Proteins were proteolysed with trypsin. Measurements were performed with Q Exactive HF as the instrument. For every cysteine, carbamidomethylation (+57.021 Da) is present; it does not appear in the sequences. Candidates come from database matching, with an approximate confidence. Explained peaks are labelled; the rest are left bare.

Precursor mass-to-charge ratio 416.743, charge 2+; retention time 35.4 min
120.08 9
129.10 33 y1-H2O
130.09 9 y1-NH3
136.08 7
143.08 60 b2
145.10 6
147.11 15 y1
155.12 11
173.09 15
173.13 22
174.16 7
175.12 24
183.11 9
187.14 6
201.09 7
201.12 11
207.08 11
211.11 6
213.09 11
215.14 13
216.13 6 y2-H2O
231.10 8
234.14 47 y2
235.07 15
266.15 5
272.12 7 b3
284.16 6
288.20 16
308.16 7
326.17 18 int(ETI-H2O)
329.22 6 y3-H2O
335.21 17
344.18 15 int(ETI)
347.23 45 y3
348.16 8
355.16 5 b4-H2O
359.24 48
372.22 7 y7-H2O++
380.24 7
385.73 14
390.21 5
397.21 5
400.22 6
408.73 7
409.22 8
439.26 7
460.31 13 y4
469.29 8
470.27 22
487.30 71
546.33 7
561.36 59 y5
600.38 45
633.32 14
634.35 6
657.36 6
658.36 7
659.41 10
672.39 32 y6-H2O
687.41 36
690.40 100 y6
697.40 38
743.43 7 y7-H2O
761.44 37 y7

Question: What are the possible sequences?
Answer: AAETILSK, 0.99